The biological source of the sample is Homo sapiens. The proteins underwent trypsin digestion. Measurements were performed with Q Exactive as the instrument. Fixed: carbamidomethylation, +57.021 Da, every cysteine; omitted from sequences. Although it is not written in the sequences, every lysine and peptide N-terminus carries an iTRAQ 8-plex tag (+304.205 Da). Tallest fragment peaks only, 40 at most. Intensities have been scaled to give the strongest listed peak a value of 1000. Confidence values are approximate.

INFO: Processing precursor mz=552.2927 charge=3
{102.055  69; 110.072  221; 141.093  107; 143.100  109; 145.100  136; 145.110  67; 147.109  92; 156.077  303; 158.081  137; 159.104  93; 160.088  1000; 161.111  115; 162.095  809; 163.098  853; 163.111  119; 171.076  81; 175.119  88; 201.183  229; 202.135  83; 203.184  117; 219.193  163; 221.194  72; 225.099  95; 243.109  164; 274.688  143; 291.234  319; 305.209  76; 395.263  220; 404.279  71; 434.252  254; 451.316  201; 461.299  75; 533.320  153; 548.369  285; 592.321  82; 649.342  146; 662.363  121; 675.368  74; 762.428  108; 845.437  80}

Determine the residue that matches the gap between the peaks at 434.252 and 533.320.
The distance between the peaks is 99.068, which fits the residue mass of valine (V), 99.068.

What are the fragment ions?
y1 +K 451.32, y2 +P 548.37, y2^2+ 274.69, b1 +E 434.25, b2 +V 533.32, b3 +E 662.36, imm. E 102.06, intact tag 305.21

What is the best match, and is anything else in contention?
1. EVENSEDPK [almost certain, 99%]

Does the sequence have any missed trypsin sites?
Zero.